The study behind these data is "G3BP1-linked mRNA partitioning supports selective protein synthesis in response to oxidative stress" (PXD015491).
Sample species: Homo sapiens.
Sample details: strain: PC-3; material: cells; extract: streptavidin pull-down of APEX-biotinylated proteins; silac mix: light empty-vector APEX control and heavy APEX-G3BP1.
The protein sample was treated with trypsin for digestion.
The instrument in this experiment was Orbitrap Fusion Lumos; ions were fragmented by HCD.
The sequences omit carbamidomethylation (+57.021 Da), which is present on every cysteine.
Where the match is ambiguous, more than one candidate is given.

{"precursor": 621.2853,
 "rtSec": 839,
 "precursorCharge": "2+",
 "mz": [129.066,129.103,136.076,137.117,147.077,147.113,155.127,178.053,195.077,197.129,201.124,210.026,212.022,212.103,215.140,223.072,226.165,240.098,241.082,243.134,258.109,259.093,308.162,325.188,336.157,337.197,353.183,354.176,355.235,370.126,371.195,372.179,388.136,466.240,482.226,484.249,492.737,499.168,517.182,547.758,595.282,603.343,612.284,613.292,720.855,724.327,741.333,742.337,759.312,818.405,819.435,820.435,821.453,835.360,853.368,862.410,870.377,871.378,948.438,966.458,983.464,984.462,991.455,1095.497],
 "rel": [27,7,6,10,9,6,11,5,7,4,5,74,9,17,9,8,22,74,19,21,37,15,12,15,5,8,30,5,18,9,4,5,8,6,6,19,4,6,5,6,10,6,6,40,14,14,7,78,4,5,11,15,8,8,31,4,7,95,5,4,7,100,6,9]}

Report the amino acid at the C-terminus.
Lysine (K)

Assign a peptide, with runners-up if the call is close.
EQLEEEEEAK(+8) - 99%

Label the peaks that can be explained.
m/z 137.117: y(1)-H2O
m/z 155.127: y(1)
m/z 215.140: int(LE-CO)
m/z 226.165: y(2)
m/z 240.098: b(2)-H2O
m/z 241.082: b(2)-NH3
m/z 243.134: int(LE)
m/z 258.109: b(2)
m/z 259.093: int(EE)
m/z 337.197: y(3)-H2O
m/z 353.183: b(3)-H2O
m/z 370.126: int(EEE-H2O)
m/z 371.195: b(3)
m/z 372.179: int(LEE)
m/z 388.136: int(EEE)
m/z 466.240: y(4)-H2O
m/z 482.226: b(4)-H2O
m/z 484.249: y(4)
m/z 492.737: y(8) 2+
m/z 517.182: int(EEEE)
m/z 547.758: y(9)-H2O 2+
m/z 595.282: y(5)-H2O
m/z 612.284: parent-H2O 2+
m/z 613.292: y(5)
m/z 724.327: y(6)-H2O
m/z 742.337: y(6)
m/z 853.368: y(7)-H2O
m/z 871.378: y(7)
m/z 966.458: y(8)-H2O
m/z 984.462: y(8)
m/z 1095.497: y(9)-NH3

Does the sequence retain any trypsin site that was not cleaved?
No site was missed.

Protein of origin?
Myosin-9 (MYH9, P35579), residues 1343 to 1352.

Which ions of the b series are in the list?
b2 and b3.